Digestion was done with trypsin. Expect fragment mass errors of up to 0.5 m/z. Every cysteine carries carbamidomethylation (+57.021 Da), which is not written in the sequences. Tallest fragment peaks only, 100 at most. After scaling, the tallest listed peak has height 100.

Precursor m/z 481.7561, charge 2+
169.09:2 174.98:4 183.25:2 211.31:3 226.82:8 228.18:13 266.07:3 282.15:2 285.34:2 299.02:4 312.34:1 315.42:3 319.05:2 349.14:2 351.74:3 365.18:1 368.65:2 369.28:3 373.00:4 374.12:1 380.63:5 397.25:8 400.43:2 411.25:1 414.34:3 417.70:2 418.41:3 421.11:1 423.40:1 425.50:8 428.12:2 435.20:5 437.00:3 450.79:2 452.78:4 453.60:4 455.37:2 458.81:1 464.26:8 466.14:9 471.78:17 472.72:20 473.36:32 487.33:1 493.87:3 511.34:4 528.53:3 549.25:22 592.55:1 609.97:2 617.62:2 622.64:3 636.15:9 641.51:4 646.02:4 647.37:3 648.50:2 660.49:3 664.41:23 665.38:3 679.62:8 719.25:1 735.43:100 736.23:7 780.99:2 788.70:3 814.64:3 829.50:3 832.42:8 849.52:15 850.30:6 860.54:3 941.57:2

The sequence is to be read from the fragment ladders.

The uncharged mass of the precursor at m/z 481.7561 (2+) is 961.498 Da.

The y series is read from the C-terminus and starts from water plus a proton (19.018):
y1 174.98: +155.96 = R
y3 435.20: +260.22 = perhaps E + M, or F + L/I, or L/I + M(+15.99), or P + Y (order unknown)
y4 549.25: +114.05 = N
y5 664.41: +115.16 = D
y6 735.43: +71.02 = A
y7 849.52: +114.09 = N
From the end of the y ladder to the whole peptide (MH+): 112.98 = L/I

Series: b; read from: N-terminus; start: a proton (1.007):
b2 228.18: +227.17 = perhaps A + R, or K/Q + V, or L/I + N (order unknown)
b3 299.02: +70.84 = A
b4 414.34: +115.32 = D

These singly charged ions give only part of the sequence: LNADN[260.22]R. Mass does not tell L from I, so L stands for either.

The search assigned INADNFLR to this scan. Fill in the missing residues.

260.22 = FL (calculated 260.152)
Peptide mass: 961.498 Da (calculated).

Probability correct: 0.99
Fragment annotation:
y_6	735.43
y_5	664.41
y_4	549.25
precursor-H2O²⁺	472.72
y_7	849.52
b_2	228.18
y_7²⁺	425.50
b_4-NH3	397.25
y_7-NH3	832.42
y_3	435.20
b_3	299.02
y_1	174.98
b_5-NH3	511.34
y_5 M+1	665.38
b_4	414.34